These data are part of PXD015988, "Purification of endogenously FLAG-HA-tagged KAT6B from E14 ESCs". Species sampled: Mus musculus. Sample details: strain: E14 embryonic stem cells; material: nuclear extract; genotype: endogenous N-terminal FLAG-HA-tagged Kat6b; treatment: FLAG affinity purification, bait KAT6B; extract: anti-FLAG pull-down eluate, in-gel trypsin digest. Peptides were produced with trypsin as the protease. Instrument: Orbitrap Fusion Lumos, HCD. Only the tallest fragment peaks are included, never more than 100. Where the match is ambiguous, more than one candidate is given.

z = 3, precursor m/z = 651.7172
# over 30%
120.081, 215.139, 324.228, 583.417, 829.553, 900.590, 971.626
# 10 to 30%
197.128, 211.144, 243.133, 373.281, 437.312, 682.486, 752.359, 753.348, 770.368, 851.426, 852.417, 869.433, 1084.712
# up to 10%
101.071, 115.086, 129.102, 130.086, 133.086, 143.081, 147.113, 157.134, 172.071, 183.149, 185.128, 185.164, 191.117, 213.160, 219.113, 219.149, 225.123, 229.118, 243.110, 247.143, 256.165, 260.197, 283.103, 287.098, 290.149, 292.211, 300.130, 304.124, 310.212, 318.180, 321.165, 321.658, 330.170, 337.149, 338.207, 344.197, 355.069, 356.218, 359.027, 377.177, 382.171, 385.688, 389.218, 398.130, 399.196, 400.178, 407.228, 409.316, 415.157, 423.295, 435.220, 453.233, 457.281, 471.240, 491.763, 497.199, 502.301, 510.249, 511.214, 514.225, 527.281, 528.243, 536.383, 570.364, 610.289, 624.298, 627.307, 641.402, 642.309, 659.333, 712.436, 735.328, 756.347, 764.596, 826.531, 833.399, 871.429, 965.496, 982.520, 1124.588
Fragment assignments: 147.113 = y1; 260.197 = y2; 373.281 = y3; 583.417 = y5; 292.211 = y5²⁺; 682.486 = y6; 829.553 = y7; 900.590 = y8; 971.626 = y9; 1084.712 = y10; 243.133 = b2; 356.218 = b3; 471.240 = b4; 642.309 = b6; 770.368 = b7; 869.433 = b8; 982.520 = b9; 1124.588 = b11; 129.102 = y1-H2O; 130.086 = y1-NH3; 225.123 = b2-H2O; 338.207 = b3-H2O; 453.233 = b4-H2O; 624.298 = b6-H2O; 752.359 = b7-H2O; 851.426 = b8-H2O; 965.496 = b9-NH3; 215.139 = a2; 115.086 = int. AA-CO; 143.081 = int. AA; 157.134 = int. LA-CO; 172.071 = int. GN; 183.149 = int. PL-CO; 185.128 = int. LA; 185.164 = int. VL-CO; 191.117 = int. AF-CO; 197.128 = int. VP; 211.144 = int. PL; 213.160 = int. VL; 219.113 = int. AF; 219.149 = int. FV-CO; 229.118 = int. LD; 243.110 = int. NQ; 247.143 = int. FV; 256.165 = int. LAA; 287.098 = int. DGN; 290.149 = int. AAF; 300.130 = int. GNQ; 310.212 = int. VPL; 318.180 = int. AFV; 324.228 = int. PLL; 344.197 = int. FVP; 389.218 = int. AAFV; 399.196 = int. GNQV; 415.157 = int. DGNQ; 423.295 = int. VPLL; 437.312 = int. PLLL; 457.281 = int. FVPL; 101.071 = imm. Q; 120.081 = imm. F
Possible peptides:
- ELLDGNQVLAAFVPLLLK (0.99)
Modifications: none
Precursor mass error: -2.5 ppm
Bond coverage: 14 of 17
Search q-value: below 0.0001
From protein: Condensin complex subunit 1 (Ncapd2, Q8K2Z4)
Location: 993-1010
Taxon: Mus musculus
Observed mass: 1952.130 Da
Stretches of unproven order: E1-L2, G5-N6, P14-L15